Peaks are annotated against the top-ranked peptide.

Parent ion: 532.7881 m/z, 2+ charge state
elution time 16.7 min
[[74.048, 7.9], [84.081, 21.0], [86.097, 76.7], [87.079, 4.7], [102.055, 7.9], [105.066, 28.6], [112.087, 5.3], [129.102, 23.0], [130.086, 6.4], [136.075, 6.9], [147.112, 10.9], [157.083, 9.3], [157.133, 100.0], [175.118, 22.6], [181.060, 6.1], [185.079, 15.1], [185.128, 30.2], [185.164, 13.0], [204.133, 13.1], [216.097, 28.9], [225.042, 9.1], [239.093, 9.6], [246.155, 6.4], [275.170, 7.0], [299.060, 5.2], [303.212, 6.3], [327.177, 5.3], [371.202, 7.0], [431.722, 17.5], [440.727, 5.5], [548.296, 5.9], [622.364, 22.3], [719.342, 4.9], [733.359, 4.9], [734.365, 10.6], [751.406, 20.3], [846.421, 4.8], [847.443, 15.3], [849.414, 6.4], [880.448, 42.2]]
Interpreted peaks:
m/z 175.118: y1 +R
m/z 303.212: y2 +K
m/z 622.364: y5 +GYV
m/z 751.406: y6 +E
m/z 880.448: y7 +E
m/z 440.727: y7++
m/z 185.128: b2 +AI
m/z 431.722: y7-H2O++
m/z 157.133: a2
m/z 84.081: imm K-NH3
m/z 86.097: imm L/I
m/z 102.055: imm E
m/z 112.087: imm R-NH3
m/z 136.075: imm Y
Peptide call: AIEEGYVKR, probability 99%
Mods: none
Precursor error: -4.3 ppm
Intensity explained: 59%
Protein match: Putative helicase (NITMOv2_3787, A0A0K2GGT4)
Taxon: Nitrospira moscoviensis
Precursor neutral mass: 1063.562 Da

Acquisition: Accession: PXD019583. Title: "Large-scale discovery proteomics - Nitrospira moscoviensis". Taxonomy: Nitrospira moscoviensis. Soluble proteins: bead/sonication lysis, TCA precipitation, urea, DTT/IAM, trypsin, high pH RP fractionation (8 fractions). Membranes: French press, ultracentrifugation, DDM solubilisation, LysC/trypsin/chymotrypsin digests, Oasis HLB. Nano-LC DDA on Q Exactive Plus, duplicate injections. Sample details: run type: fraction series; strain: M-1; genome: NZ_CP011801.1; material: cells; medium: NOB mineral salts medium with nitrite; setting: membrane bioreactor, steady state; extract: soluble protein fraction, high pH reversed-phase fractionated; fraction: high pH fraction 2. The peptides come from proteins digested with trypsin.